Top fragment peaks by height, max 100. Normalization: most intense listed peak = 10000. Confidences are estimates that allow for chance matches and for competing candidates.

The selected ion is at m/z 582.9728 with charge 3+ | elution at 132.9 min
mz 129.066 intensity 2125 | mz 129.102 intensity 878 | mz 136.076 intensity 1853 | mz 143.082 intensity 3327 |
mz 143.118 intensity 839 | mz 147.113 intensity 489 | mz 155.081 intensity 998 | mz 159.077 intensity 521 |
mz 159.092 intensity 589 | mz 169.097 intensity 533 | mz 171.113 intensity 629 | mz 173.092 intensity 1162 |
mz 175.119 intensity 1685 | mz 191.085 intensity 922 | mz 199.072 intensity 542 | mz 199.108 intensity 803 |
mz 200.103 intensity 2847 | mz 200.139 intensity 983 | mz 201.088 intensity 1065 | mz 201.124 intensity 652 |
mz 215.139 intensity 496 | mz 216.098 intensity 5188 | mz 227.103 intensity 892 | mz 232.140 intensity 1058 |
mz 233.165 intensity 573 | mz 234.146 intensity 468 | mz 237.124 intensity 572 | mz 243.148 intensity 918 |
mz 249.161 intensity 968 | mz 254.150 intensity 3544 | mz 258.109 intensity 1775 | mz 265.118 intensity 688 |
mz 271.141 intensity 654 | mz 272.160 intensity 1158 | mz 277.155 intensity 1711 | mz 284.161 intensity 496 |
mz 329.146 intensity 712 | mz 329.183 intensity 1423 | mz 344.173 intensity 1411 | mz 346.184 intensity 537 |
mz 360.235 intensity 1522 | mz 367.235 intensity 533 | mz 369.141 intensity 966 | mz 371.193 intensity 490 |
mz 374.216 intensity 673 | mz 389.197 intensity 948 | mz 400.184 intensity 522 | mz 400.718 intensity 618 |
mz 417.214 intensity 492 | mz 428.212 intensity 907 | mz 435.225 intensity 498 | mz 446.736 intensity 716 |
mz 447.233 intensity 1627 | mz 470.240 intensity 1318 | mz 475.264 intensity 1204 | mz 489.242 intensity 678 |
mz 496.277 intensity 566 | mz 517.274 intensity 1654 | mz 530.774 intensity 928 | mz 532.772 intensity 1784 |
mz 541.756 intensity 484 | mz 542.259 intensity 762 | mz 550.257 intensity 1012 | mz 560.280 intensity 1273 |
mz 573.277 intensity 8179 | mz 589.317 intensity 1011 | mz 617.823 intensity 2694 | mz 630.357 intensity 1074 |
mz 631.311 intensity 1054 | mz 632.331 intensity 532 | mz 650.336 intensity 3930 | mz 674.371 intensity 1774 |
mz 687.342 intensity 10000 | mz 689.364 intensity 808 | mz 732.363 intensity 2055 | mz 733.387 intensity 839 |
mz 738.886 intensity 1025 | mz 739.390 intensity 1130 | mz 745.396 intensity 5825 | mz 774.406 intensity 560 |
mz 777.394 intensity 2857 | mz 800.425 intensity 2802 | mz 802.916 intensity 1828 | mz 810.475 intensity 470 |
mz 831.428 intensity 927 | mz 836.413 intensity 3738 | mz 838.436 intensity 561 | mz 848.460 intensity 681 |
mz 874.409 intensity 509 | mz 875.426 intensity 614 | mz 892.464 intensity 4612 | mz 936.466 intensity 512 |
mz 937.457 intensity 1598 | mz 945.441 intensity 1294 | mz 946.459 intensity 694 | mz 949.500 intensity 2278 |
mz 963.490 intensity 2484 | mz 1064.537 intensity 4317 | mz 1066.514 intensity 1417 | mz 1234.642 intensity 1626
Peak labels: 175.12: y1, 232.14: y2, 360.24: y3, 475.26: y4, 687.34: y6, 344.17: y6(2+), 800.43: y7, 400.72: y7(2+), 963.49: y8, 1064.54: y9, 532.77: y9(2+), 589.32: y10(2+), 1234.64: y11, 617.82: y11(2+), 674.37: y12(2+), 738.89: y13(2+), 774.41: y14(2+), 802.92: y15(2+), 838.44: y16(2+), 143.08: b2, 200.10: b3, 271.14: b4, 400.18: b5, 946.46: y8-17, 258.11: internal-GAE, 329.15: internal-AGAE, 371.19: internal-GAEL, 435.23: internal-GITY, 136.08: imm Y, 739.39: y13(2+) isotope
ID: AAGAELGITYLPDDKGR (confidence 99%)
Precursor error: +1.0 ppm
Looks chimeric with: GTIFGLQTNGR, 2+, precursor 582.31. Ions: 159.08: b2, 272.16: b3, 346.18: y3, 447.23: y4, 745.40: y7, 892.46: y8

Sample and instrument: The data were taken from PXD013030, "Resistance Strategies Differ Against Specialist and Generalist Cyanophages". Conditions of this sample: organism: Synechococcus; treatment: cyanophage infection. Proteolysis was carried out with trypsin. Instrument and fragmentation method: Q Exactive, HCD.